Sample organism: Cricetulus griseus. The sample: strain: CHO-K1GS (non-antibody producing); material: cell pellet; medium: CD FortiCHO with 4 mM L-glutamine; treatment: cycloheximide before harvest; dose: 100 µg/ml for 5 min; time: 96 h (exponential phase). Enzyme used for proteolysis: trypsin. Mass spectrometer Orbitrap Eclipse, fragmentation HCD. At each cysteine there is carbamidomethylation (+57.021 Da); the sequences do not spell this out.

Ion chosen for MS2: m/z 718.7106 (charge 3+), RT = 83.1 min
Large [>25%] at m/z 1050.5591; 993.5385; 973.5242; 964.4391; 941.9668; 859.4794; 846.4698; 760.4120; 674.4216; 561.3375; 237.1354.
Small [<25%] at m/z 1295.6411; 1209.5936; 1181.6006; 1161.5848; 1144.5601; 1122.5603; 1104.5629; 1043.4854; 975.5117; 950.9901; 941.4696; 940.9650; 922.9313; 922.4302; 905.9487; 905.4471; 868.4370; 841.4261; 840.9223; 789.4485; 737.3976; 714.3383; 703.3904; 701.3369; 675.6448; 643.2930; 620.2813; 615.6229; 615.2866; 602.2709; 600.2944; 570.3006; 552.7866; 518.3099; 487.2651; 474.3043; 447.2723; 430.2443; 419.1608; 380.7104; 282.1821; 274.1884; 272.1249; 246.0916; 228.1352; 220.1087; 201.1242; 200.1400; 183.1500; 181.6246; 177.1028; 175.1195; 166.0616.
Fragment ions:
175.1195  y1
201.1242  internal IS
237.1354  b2
246.0916  internal NM
274.1884  y2
282.1821  internal PLA
380.7104  b8^2
430.2443  b9^2
447.2723  b4
474.3043  y4
487.2651  b10^2
518.3099  b5
552.7866  b11^2
561.3375  y5
674.4216  y6
703.3904  b7
760.4120  b8
789.4485  y7
846.4698  y8
859.4794  b9
940.9650  b19^2
941.4696  b19^2+i
941.9668  b19^2+2i
950.9901  y19-NH3^2
973.5242  b10
993.5385  y9
1050.5591  y10
1104.5629  b11
1144.5601  b12-NH3
1161.5848  b12
1181.6006  y11
1295.6411  y12
Peptide candidates:
- VHPLAGQGVNMGFGDISSLVR (very high, 99%)
Formula: C94H152N28O28S | Theoretical neutral mass: 2153.1052 Da | Precursor mass error: +2.2 ppm | Share of listed intensity explained: 68% | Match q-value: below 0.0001 | Protein match: Ubiquinone biosynthesis monooxygenase COQ6, mitochondrial (Coq6, A0A8C2QP73) | Position in protein: 379-399 | Species: Cricetulus griseus | Stretches of unproven order: V1-H2, P3-L4, G6-Q7, S18-L19